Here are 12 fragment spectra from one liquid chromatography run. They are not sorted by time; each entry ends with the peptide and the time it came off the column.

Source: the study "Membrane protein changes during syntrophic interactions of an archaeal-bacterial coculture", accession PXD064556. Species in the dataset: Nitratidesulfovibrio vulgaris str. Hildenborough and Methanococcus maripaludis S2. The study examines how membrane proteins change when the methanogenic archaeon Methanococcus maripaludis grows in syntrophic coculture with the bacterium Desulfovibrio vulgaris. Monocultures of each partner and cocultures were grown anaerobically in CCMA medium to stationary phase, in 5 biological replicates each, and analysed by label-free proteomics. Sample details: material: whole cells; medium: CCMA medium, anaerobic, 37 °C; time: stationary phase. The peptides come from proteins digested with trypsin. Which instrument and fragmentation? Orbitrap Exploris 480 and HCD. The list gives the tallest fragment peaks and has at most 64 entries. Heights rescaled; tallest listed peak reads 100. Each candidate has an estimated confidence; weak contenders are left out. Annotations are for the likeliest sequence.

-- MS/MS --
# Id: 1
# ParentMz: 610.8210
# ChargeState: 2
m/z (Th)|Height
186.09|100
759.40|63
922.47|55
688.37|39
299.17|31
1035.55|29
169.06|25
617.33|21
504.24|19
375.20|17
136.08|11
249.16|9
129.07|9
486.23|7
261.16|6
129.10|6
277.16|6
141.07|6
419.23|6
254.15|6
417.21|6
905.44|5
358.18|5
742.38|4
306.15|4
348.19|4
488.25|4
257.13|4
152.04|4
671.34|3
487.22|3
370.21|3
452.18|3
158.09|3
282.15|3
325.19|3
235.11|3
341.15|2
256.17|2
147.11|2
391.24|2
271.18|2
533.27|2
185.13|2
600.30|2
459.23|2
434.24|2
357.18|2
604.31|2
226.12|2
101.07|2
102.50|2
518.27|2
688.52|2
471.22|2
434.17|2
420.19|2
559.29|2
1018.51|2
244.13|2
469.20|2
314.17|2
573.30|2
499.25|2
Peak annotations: 147.11 -> y1, 261.16 -> y2, 375.20 -> y3, 504.24 -> y4, 617.33 -> y5, 688.37 -> y6, 759.40 -> y7, 922.47 -> y8, 1035.55 -> y9, 186.09 -> b2, 299.17 -> b3, 533.27 -> b5, 604.31 -> b6, 129.10 -> y1-18, 244.13 -> y2-17, 486.23 -> y4-18, 487.22 -> y4-17, 600.30 -> y5-17, 671.34 -> y6-17, 742.38 -> y7-17, 905.44 -> y8-17, 573.30 -> y10-18^2, 169.06 -> b2-17, 282.15 -> b3-17, 158.09 -> a2, 271.18 -> a3, 185.13 -> internal AI, 235.11 -> internal YA, 249.16 -> internal LY-28, 256.17 -> internal AAI, 277.16 -> internal LY, 306.15 -> internal YAA, 314.17 -> internal AIE, 348.19 -> internal LYA, 419.23 -> internal LYAA, 471.22 -> internal IENN, 101.07 -> immonium Q, 136.08 -> immonium Y
Call: GQLYAAIENNK (confidence 0.99)
Elution time: 20.5 minutes

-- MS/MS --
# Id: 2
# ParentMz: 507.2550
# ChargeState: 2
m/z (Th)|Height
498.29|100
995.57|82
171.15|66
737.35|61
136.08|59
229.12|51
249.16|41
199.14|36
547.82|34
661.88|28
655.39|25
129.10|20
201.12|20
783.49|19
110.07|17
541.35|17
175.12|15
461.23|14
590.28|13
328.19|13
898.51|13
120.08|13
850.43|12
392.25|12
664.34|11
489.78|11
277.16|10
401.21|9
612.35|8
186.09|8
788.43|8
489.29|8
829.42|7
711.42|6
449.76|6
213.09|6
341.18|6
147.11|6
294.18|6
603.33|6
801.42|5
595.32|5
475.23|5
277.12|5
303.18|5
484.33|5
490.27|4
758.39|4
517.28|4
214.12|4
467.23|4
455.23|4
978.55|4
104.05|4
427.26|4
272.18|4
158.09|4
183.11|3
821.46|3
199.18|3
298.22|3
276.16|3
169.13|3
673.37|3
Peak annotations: 147.11 -> y1, 276.16 -> y2, 461.23 -> y4, 590.28 -> y5, 737.35 -> y6, 850.43 -> y7, 277.16 -> b2, 129.10 -> y1-18, 249.16 -> a2, 120.08 -> immonium F, 136.08 -> immonium Y
Call: YLFEGQEK (confidence 0.99)
Likely co-fragmented peptide: VVVEVPDKNGPIVR, charge 3, m/z 507.63; its peaks: 175.12 -> y1, 199.14 -> b2, 298.22 -> b3, 427.26 -> b4, 484.33 -> y4, 541.35 -> y5, 655.39 -> y6, 783.49 -> y7, 898.51 -> y8, 995.57 -> y9
Elution time: 20.5 minutes

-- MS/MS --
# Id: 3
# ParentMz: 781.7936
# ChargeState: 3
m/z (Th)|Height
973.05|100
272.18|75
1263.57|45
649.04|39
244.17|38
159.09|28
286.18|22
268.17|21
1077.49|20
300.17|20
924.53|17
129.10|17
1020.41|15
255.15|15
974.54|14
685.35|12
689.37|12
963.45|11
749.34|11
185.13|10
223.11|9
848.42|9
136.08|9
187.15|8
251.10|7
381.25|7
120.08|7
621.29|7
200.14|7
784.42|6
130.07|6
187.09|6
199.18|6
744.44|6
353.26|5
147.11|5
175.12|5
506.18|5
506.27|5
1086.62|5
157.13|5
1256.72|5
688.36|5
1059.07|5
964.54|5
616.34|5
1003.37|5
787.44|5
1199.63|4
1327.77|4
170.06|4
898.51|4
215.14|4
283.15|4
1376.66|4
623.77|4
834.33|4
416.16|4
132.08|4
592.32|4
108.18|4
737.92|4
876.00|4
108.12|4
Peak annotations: 175.12 -> y1, 616.34 -> y6, 744.44 -> y7, 1086.62 -> y10, 1256.72 -> y12, 1327.77 -> y13, 737.92 -> y14^2, 876.00 -> y16^2, 924.53 -> y17^2, 973.05 -> y18^2, 185.13 -> b2, 286.18 -> b3, 964.54 -> b18^2, 300.17 -> y3-17, 268.17 -> b3-18, 381.25 -> b4-18, 157.13 -> a2, 120.08 -> immonium F, 136.08 -> immonium Y
Call: LATLPPYLFAGIDKVKAEVAAR (confidence 0.99)
Likely co-fragmented peptide: WIWNDVQDFDPK, charge 2, m/z 781.87; its peaks: 147.11 -> y1, 244.17 -> y2, 621.29 -> y5, 848.42 -> y7, 963.45 -> y8, 1077.49 -> y9, 1263.57 -> y10
Elution time: 41.0 minutes

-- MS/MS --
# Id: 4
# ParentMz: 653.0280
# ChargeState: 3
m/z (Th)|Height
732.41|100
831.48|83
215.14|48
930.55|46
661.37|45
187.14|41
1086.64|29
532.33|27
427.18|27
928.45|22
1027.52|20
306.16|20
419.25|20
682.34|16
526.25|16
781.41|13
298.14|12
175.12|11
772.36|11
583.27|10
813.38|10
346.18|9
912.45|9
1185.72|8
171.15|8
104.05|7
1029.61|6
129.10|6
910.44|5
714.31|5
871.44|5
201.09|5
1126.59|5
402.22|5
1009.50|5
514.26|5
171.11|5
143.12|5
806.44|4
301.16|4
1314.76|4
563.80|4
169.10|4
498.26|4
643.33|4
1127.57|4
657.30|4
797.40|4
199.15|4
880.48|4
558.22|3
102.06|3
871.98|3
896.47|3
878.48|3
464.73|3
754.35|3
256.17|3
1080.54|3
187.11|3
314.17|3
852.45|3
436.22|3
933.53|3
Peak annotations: 175.12 -> y1, 306.16 -> y2, 419.25 -> y3, 532.33 -> y4, 661.37 -> y5, 732.41 -> y6, 831.48 -> y7, 930.55 -> y8, 1029.61 -> y9, 1086.64 -> y10, 1185.72 -> y11, 1314.76 -> y12, 806.44 -> y15^2, 215.14 -> b2, 346.18 -> b3, 772.36 -> b7, 871.44 -> b8, 928.45 -> b9, 1027.52 -> b10, 1126.59 -> b11, 402.22 -> y3-17, 754.35 -> b7-18, 910.44 -> b9-18, 1009.50 -> b10-18, 187.14 -> a2, 143.12 -> internal VA-28, 169.10 -> internal PA, 171.11 -> internal VA, 171.15 -> internal VV-28, 199.15 -> internal VV, 201.09 -> internal AE, 256.17 -> internal VGV, 298.14 -> internal PAE, 314.17 -> internal AEI, 427.18 -> internal PAEE, 526.25 -> internal PAEEV, 102.06 -> immonium E, 104.05 -> immonium M
Call: TLMPAEEVGVVVAEILMR (confidence 0.99)
Elution time: 56.9 minutes

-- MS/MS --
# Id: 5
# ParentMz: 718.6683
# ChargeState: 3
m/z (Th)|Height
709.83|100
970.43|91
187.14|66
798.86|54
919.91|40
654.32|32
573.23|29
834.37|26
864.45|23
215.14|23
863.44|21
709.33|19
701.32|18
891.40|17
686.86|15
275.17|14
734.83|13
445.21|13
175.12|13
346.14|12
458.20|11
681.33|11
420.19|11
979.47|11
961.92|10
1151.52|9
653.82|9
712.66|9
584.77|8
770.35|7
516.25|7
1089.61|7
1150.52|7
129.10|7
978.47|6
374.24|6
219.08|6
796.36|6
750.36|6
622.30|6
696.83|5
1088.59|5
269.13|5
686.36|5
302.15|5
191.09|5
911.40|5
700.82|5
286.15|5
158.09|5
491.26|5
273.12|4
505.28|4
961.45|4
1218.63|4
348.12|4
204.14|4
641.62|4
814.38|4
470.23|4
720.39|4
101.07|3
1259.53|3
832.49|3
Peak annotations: 175.12 -> y1, 681.33 -> y6, 796.36 -> y7, 911.40 -> y8, 584.77 -> y10^2, 734.83 -> y13^2, 770.35 -> y14^2, 798.86 -> y15^2, 834.37 -> y16^2, 891.40 -> y17^2, 919.91 -> y18^2, 970.43 -> y19^2, 215.14 -> b2, 622.30 -> b13^2, 158.09 -> y1-17, 1150.52 -> y10-18, 1151.52 -> y10-17, 961.92 -> y19-17^2, 470.23 -> b5-17, 187.14 -> a2, 712.66 -> prec-18^3, 273.12 -> internal TGN
Call: TLTGNAGAANDRTDDNGTAYR (confidence 0.99)
Likely co-fragmented peptide: ERGDDIQMTASGR, charge 2, m/z 718.33; its peaks: 286.15 -> b2, 458.20 -> b4, 491.26 -> y5, 573.23 -> b5, 750.36 -> y7, 863.44 -> y8, 978.47 -> y9
Elution time: 11.5 minutes

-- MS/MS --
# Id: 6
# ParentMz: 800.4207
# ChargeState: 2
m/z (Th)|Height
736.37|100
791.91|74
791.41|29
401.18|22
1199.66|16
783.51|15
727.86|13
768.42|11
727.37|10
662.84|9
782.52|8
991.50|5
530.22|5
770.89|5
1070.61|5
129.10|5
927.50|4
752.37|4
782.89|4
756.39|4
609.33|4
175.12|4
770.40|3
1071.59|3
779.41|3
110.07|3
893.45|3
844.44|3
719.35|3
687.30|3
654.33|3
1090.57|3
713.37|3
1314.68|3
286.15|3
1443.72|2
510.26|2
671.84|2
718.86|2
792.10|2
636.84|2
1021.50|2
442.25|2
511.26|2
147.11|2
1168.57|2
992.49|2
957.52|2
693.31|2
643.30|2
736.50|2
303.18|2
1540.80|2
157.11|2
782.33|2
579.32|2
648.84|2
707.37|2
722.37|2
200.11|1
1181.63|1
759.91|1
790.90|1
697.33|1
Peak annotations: 147.11 -> y1, 579.32 -> y4, 707.37 -> y5, 844.44 -> y6, 957.52 -> y7, 1070.61 -> y8, 1199.66 -> y9, 1314.68 -> y10, 1443.72 -> y11, 722.37 -> y11^2, 286.15 -> b2, 401.18 -> b3, 530.22 -> b4, 643.30 -> b5, 756.39 -> b6, 893.45 -> b7, 1021.50 -> b8, 511.26 -> b8^2, 1168.57 -> b9, 662.84 -> b10^2, 727.37 -> b11^2, 129.10 -> y1-18, 1181.63 -> y9-18, 648.84 -> y10-18^2, 713.37 -> y11-18^2, 654.33 -> b10-17^2, 718.86 -> b11-17^2, 791.41 -> prec-18^2, 791.91 -> prec-17^2, 110.07 -> immonium H, 727.86 -> b11^2 iso1
Call: REDELLHQFREK (confidence 0.99)
Elution time: 16.2 minutes

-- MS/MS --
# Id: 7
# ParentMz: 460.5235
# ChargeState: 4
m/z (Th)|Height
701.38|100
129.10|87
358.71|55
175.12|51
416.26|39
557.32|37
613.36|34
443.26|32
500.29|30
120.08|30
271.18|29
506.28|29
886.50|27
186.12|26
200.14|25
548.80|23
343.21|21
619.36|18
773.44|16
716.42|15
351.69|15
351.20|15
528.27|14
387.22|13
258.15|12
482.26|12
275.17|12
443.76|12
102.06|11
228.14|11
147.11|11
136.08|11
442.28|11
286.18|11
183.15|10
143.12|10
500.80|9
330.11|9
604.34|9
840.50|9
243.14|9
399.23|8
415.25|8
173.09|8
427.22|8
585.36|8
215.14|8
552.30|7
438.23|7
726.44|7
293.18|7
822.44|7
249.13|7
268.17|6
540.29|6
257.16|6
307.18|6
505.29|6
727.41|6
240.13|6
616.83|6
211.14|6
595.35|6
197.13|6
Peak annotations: 147.11 -> y1, 275.17 -> y2, 701.38 -> y6, 351.20 -> y6^2, 415.25 -> y7^2, 886.50 -> y8, 443.76 -> y8^2, 500.29 -> y9^2, 557.32 -> y10^2, 613.36 -> b5, 307.18 -> b5^2, 726.44 -> b6, 840.50 -> b7, 129.10 -> y1-18, 257.16 -> y2-18, 258.15 -> y2-17, 548.80 -> y10-17^2, 595.35 -> b5-18, 585.36 -> a5, 427.22 -> internal PSLE, 102.06 -> immonium E
Call: IKELEINLGKPSLEQK (confidence 0.98)
Elution time: 23.9 minutes

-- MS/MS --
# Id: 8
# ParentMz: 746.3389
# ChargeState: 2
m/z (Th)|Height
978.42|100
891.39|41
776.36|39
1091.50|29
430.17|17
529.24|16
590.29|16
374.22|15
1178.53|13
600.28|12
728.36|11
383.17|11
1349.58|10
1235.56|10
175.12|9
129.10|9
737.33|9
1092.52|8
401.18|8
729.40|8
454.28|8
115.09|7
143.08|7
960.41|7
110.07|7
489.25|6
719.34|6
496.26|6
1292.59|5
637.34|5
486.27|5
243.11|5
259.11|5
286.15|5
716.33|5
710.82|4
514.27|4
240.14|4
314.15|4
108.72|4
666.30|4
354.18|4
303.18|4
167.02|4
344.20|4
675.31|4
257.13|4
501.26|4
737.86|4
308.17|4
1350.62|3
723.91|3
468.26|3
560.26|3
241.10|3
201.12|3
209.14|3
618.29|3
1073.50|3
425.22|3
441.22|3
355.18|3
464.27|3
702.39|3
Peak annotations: 175.12 -> y1, 303.18 -> y2, 374.22 -> y3, 489.25 -> y4, 590.29 -> y5, 719.34 -> y6, 776.36 -> y7, 891.39 -> y8, 978.42 -> y9, 1091.50 -> y10, 1178.53 -> y11, 1235.56 -> y12, 618.29 -> y12^2, 1292.59 -> y13, 675.31 -> y14^2, 710.82 -> y15^2, 143.08 -> b2, 257.13 -> b4, 314.15 -> b5, 401.18 -> b6, 514.27 -> b7, 716.33 -> b9, 286.15 -> y2-17, 960.41 -> y9-18, 1073.50 -> y10-18, 666.30 -> y14-18^2, 383.17 -> b6-18, 496.26 -> b7-18, 115.09 -> a2, 486.27 -> a7, 737.33 -> prec-18^2, 201.12 -> internal SL, 243.11 -> internal AGGG, 259.11 -> internal GGGS
Call: AAGGGSLSDGETDAQR (confidence 0.99)
Elution time: 10.4 minutes

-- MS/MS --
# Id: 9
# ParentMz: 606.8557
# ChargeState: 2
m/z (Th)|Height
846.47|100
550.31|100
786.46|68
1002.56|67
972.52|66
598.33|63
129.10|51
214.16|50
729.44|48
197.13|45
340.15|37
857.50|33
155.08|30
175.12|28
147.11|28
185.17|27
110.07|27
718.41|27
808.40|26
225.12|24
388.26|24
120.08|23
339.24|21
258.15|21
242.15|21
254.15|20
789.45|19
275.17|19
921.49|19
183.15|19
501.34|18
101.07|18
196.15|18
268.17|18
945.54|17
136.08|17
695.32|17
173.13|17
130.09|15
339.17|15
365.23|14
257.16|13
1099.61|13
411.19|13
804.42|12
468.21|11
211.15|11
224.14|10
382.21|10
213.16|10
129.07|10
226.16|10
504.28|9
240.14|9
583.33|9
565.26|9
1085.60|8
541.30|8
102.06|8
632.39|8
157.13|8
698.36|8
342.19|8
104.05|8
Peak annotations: 175.12 -> y1, 504.28 -> y4, 718.41 -> y6, 789.45 -> y7, 846.47 -> y8, 945.54 -> y9, 1002.56 -> y10, 1099.61 -> y11, 550.31 -> y11^2, 211.15 -> b2, 268.17 -> b3, 541.30 -> y11-18^2, 183.15 -> a2, 242.15 -> internal GAL, 254.15 -> internal PGV, 382.21 -> internal PGVGA, 102.06 -> immonium E
Call: LPGVGALTVTER (confidence 0.99)
Elution time: 26.9 minutes

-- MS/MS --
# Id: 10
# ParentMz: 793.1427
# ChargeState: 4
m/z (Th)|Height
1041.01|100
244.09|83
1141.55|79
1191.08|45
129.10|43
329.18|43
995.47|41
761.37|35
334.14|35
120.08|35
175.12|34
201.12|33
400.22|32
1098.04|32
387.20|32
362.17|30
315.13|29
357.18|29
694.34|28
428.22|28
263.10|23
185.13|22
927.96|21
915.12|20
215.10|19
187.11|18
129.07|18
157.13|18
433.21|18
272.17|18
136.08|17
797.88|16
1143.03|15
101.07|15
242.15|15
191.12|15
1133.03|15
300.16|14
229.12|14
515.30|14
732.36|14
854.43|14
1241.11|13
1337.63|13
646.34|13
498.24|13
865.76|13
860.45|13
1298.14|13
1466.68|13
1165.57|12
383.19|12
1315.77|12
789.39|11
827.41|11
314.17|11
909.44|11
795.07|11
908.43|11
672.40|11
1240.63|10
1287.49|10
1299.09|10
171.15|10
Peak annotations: 175.12 -> y1, 387.20 -> y3, 515.30 -> y4, 646.34 -> y5, 908.43 -> y7, 995.47 -> y8, 498.24 -> y8^2, 1165.57 -> y10, 1337.63 -> y12, 1466.68 -> y13, 797.88 -> y14^2, 854.43 -> y15^2, 927.96 -> y16^2, 1041.01 -> y18^2, 694.34 -> y18^3, 1098.04 -> y19^2, 732.36 -> y19^3, 1141.55 -> y20^2, 761.37 -> y20^3, 1191.08 -> y21^2, 1240.63 -> y22^2, 827.41 -> y22^3, 1298.14 -> y23^2, 865.76 -> y23^3, 129.07 -> b2, 244.09 -> b3, 357.18 -> b4, 428.22 -> b5, 789.39 -> b8, 1133.03 -> y20-17^2, 101.07 -> a2, 329.18 -> a4, 400.22 -> a5, 157.13 -> internal IA-28, 185.13 -> internal IA, 187.11 -> internal VS, 201.12 -> internal DI-28, 215.10 -> internal DV, 229.12 -> internal DI, 263.10 -> internal FD, 300.16 -> internal ADI, 314.17 -> internal DVV, 334.14 -> internal AFD, 362.17 -> internal FDV, 120.08 -> immonium F, 909.44 -> y7 iso1
Call: GADIAFDVVSNPEFLKEGDAVSDFMKPDR (confidence 0.98)
Elution time: 41.3 minutes

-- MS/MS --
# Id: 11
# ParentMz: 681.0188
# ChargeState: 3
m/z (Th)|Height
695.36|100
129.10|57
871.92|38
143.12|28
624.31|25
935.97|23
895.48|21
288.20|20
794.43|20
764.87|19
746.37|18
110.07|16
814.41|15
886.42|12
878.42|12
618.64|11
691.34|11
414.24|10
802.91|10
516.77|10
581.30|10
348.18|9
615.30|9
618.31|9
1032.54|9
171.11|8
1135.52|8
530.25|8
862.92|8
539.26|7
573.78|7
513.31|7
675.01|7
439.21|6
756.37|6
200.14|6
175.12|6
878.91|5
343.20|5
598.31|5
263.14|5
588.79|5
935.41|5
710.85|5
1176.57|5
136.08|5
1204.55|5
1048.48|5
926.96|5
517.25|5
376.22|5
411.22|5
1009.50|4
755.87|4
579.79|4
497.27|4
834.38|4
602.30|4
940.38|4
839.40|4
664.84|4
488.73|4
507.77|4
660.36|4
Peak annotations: 175.12 -> y1, 598.31 -> y5, 695.36 -> y6, 348.18 -> y6^2, 794.43 -> y7, 895.48 -> y8, 1032.54 -> y9, 516.77 -> y9^2, 581.30 -> y10^2, 691.34 -> y12^2, 764.87 -> y13^2, 814.41 -> y14^2, 871.92 -> y15^2, 935.97 -> y16^2, 171.11 -> b2, 414.24 -> b4, 513.31 -> b5, 1009.50 -> b9, 573.78 -> b10^2, 624.31 -> b11^2, 507.77 -> y9-18^2, 755.87 -> y13-18^2, 862.92 -> y15-18^2, 926.96 -> y16-18^2, 615.30 -> b11-18^2, 664.84 -> b12-18^2, 143.12 -> a2, 675.01 -> prec-18^3, 343.20 -> internal VKD, 110.07 -> immonium H, 136.08 -> immonium Y, 756.37 -> y13-18^2 iso1
Call: AVKDVFGYEHTVPTHQGR (confidence 0.99)
Elution time: 17.1 minutes

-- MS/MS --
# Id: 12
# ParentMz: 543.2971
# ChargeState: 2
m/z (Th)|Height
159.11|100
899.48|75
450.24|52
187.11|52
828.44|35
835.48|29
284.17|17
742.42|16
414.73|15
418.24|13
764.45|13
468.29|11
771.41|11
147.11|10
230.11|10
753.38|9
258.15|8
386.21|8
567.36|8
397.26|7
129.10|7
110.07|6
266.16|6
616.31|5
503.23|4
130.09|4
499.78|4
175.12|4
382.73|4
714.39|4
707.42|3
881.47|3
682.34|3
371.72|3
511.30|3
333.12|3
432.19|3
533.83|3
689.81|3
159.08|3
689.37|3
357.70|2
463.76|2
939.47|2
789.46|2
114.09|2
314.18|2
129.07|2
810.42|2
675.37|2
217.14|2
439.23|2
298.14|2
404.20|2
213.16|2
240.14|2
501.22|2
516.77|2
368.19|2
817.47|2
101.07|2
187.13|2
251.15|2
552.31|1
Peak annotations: 147.11 -> y1, 284.17 -> y2, 397.26 -> y3, 468.29 -> y4, 567.36 -> y5, 714.39 -> y6, 357.70 -> y6^2, 771.41 -> y7, 386.21 -> y7^2, 828.44 -> y8, 414.73 -> y8^2, 899.48 -> y9, 450.24 -> y9^2, 499.78 -> y10^2, 187.11 -> b2, 258.15 -> b3, 939.47 -> b10, 129.10 -> y1-18, 130.09 -> y1-17, 266.16 -> y2-18, 707.42 -> y7-64, 764.45 -> y8-64, 382.73 -> y8-64^2, 835.48 -> y9-64, 418.24 -> y9-64^2, 240.14 -> b3-18, 501.22 -> b6-18, 159.11 -> a2, 511.30 -> prec-64^2, 101.07 -> internal AG-28, 129.07 -> internal AG, 251.15 -> internal IH, 110.07 -> immonium H
Call: SVAGGM[+15.9949]VAIHK (confidence 0.99)
Elution time: 9.6 minutes